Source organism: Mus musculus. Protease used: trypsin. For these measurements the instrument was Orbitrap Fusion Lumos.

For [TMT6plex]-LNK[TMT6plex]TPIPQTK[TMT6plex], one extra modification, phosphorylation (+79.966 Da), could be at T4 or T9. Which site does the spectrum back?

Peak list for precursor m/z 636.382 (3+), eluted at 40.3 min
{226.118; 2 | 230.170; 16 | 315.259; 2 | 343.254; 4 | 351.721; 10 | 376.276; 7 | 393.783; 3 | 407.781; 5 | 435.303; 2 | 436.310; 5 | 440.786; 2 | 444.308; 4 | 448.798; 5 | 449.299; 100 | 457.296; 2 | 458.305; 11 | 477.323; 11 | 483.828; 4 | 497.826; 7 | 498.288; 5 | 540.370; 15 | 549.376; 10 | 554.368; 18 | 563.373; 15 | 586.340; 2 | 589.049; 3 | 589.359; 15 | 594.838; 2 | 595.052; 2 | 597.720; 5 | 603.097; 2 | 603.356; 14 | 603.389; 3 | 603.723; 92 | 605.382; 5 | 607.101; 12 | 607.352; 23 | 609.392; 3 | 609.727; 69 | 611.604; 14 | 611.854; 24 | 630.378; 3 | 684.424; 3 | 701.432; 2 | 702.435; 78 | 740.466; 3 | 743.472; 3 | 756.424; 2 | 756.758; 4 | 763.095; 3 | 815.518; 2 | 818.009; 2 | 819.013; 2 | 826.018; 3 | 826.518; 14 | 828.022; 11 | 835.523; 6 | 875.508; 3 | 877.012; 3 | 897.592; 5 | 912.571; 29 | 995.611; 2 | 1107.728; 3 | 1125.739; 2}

The position is T4, as in [TMT6plex]-LNK[TMT6plex]T[Phospho]PIPQTK[TMT6plex]. b6^2 at 603.356, y4 at 702.435 and y6 at 912.571 will fit T4 but will not fit T9.

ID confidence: high, 99%
Explained peaks:
* 449.30 = b4-H3PO4^2
* 603.72 = p-H3PO4^3
* 702.44 = y4
* 912.57 = y6
* 554.37 = b6-H3PO4^2
* 230.17 = whole tag
* 603.36 = b6^2
* 477.32 = y2
* 351.72 = y4^2
* 376.28 = y1
* 497.83 = b5-H3PO4^2
* 897.59 = b4-H3PO4
* 407.78 = b3^2
* 605.38 = y3
* 498.29 = b4^2
* 343.25 = b1
* 1107.73 = b6-H3PO4
* 630.38 = p-H2O^3
* 684.42 = y4-H2O
* 226.12 = internal-PQ
* 315.26 = a1
* 815.52 = y5
* 995.61 = y7-H3PO4
* 457.30 = b2
* 594.84 = b6-NH3^2